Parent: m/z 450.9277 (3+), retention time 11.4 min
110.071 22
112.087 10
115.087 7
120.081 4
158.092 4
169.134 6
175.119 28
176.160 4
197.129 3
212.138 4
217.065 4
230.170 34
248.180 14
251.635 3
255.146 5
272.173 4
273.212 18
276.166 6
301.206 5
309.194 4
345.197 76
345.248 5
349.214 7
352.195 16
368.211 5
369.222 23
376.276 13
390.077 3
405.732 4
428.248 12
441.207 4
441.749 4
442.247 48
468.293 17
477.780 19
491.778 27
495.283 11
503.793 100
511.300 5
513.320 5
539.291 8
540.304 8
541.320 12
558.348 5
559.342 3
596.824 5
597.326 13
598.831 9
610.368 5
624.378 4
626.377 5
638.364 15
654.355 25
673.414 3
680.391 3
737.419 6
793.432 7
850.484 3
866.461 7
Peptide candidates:
1) [TMT6plex]-DPVRGEVPPR	0.99
Calculated mass: 1349.7618 Da | Precursor error: -0.4 ppm | Share of listed intensity explained: 72% | From protein: Hemopexin (HPX, P02790) | Position in protein: 210-219 | Organism: Homo sapiens | Precursor neutral mass: 1349.761 Da | Specificity: one end was not made by the enzyme | Residues whose order the peaks leave open: none
Peaks accounted for: 503.793 [y9++], 345.197 [b1], 442.247 [b2], 230.170 [cleaved tag], 175.119 [y1], 491.778 [b7++], 654.355 [y6], 369.222 [y3], 468.293 [y4], 352.195 [y3-NH3], 638.364 [int(PVRGEV)], 597.326 [y5], 541.320 [b3], 495.283 [y9-NH3++], 112.087 [immonium R-NH3], 540.304 [b8++], 539.291 [int(PVRGE)], 793.432 [y7-NH3], 866.461 [b6-NH3], 349.214 [b4++], 737.419 [b5-NH3], 169.134 [int(PV-CO)], 255.146 [y2-NH3], 513.320 [a3], 272.173 [y2], 158.092 [y1-NH3], 405.732 [y7++], 680.391 [b4-NH3], 197.129 [int(PV)]

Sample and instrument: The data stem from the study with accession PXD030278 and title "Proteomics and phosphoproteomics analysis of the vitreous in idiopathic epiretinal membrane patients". The sample was prepared from Homo sapiens. The study characterizes the vitreous proteome and phosphoproteome of patients with idiopathic epiretinal membrane, compared with patients with idiopathic macular hole as controls, to find fibrosis-related biomarkers and therapeutic targets. Samples were TMT-labelled and pooled, with parallel reaction monitoring used for verification. Sample details: material: vitreous humor. The digest was prepared with trypsin. These are HCD spectra acquired on Orbitrap Exploris 480.